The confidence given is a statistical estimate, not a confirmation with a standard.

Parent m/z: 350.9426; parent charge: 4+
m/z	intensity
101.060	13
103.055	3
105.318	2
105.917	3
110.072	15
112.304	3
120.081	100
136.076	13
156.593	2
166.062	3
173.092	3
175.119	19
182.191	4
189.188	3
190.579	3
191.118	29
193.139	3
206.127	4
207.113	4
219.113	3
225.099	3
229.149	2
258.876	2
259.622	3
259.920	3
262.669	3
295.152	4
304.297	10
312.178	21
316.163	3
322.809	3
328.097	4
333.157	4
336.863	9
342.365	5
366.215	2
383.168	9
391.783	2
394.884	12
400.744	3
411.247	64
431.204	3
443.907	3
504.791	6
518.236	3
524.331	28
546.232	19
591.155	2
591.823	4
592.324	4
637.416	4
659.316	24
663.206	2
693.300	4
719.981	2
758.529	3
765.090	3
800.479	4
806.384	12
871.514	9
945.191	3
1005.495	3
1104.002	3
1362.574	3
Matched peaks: 110.072 is Imm-H, 120.081 is Imm-F, 136.076 is Imm-Y, 156.593 is y_2++, 175.119 is y_1, 191.118 is a_2, 206.127 is y_3++, 219.113 is b_2, 225.099 is int SH, 262.669 is y_4++, 295.152 is y_2-NH3, 312.178 is y_2, 336.863 is y_8+++, 383.168 is int SSHA, 394.884 is y_10+++, 400.744 is y_6++, 411.247 is y_3, 443.907 is y_11+++, 504.791 is y_8++, 524.331 is y_4, 591.823 is y_10++, 592.324 is y_10++ M+1, 637.416 is y_5, 800.479 is y_6, 871.514 is y_7
Peptide call: AFSSHAYLIVHR (0.99)
Mods: none
Elemental formula: C65H97N19O16
Precursor error: +3.7 ppm
Intensity explained: 68%
From protein: Zinc finger protein 74 (ZNF74, Q16587)
Position in protein: 480-491
Protein's organism: Homo sapiens
Residues the ladder does not order: none

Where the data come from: The sample originates from Homo sapiens. The sample: strain: U2OS; material: cells; method: Q Exactive HF; fraction: F6. Cleavage enzyme: trypsin. The fragments were produced by HCD.